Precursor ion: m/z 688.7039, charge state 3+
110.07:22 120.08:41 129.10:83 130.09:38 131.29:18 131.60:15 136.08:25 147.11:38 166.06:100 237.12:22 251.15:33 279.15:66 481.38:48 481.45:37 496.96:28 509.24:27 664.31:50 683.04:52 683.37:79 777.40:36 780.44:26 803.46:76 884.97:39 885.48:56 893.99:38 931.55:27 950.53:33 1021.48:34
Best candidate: [Formyl]-HLQEQLNELKTEIEALK
Confidence in the match: possible, 40%
Not ruled out: n/a
Peak identities: {"imm H": 110.07, "y1-H2O+": 129.10, "y1-NH3+": 130.09, "y1+": 147.11, "b1+": 166.06, "a2+": 251.15, "b2+": 279.15, "b5+": 664.31, "prec-NH3+++": 683.04, "prec-NH3+++ M+1": 683.37, "b6+": 777.40, "y7+": 803.46, "y15-NH3++": 884.97, "y15-NH3++ M+1": 885.48, "y8+": 931.55}

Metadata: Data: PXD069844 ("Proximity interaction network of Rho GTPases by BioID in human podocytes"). The specimen is from Homo sapiens. Enzyme used for proteolysis: trypsin. Data were collected on Orbitrap Fusion.